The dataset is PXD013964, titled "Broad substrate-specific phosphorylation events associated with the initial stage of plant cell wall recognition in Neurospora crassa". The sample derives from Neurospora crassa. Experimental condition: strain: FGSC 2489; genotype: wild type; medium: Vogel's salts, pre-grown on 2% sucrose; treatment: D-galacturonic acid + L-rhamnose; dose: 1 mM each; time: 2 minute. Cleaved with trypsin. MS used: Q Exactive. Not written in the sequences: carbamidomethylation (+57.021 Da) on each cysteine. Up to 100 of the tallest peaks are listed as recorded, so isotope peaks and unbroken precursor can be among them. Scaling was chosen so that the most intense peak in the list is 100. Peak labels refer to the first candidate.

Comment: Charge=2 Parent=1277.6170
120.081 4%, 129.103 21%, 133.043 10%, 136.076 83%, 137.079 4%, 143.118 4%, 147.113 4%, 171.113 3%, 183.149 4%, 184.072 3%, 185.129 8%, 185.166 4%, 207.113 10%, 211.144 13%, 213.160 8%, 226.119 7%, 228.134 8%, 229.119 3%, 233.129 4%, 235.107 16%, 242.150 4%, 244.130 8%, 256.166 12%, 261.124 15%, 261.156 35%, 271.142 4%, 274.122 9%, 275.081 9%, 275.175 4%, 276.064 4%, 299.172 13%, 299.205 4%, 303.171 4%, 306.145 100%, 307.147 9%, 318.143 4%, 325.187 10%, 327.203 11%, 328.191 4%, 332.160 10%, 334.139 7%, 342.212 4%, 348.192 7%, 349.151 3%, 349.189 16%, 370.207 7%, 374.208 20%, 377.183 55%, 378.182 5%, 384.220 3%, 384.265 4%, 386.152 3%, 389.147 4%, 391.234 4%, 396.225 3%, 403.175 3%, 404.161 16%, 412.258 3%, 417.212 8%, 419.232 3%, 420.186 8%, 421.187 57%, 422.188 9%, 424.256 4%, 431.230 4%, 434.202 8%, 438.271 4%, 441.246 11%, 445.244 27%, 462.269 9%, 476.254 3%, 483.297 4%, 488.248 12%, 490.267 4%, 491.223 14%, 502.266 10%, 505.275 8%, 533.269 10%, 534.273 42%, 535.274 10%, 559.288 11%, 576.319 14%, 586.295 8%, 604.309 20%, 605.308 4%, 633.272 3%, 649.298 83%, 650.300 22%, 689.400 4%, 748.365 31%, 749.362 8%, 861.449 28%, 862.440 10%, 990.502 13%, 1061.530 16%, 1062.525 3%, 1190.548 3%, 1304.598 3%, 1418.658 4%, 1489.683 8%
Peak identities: y1 at 147.113 | y2 at 261.156 | y3 at 421.187 | y4 at 534.273 | y5 at 649.298 | y6 at 748.365 | y8 at 990.502 | y9 at 1061.530 | y12 at 1418.658 | b3 at 306.145 | b4 at 377.183 | b5 at 490.267 | b7 at 604.309 | b10 at 861.449 | y1-18 at 129.103 | y2-17 at 244.130 | y3-18 at 403.175 | y3-17 at 404.161 | b7-18 at 586.295 | a4 at 349.189 | a5 at 462.269 | a7 at 576.319 | internal LG-28 at 143.118 | internal LG at 171.113 | internal AL at 185.129 | internal LV-28 at 185.166 | internal AY-28 at 207.113 | internal LV at 213.160 | internal LGG at 228.134 | internal DL at 229.119 | internal AY at 235.107 | internal ALG at 242.150 | internal LC at 274.122 | internal CN at 275.081 | internal ALGG at 299.172 | internal YAL at 348.192 | internal GSGF at 349.151 | internal DLC at 389.147 | internal AYAL at 419.232 | F immonium at 120.081 | C(cam) immonium at 133.043 | Y immonium at 136.076 | Y immonium isotope at 137.079 | b3 isotope at 307.147 | y3 isotope at 422.188 | y4 isotope at 535.274 | b7 isotope at 605.308 | y5 isotope at 650.300 | y6 isotope at 749.362 | y9 isotope at 1062.525
Candidate sequences:
- AAYALGGLGSGFANNEAELVDLCNK: secure, 99%
Theoretical neutral mass: 2553.2170 Da | Error: +1.0 ppm | Explained intensity: 71% | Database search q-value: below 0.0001 | Source protein: Multifunctional protein pyr-3 (pyr-3, Q7S8A6) | Observed mass: 2553.219 Da | Order not shown by the fragments: A1-Y3, L8-S10, G11-A13, N14-E16, E18-L19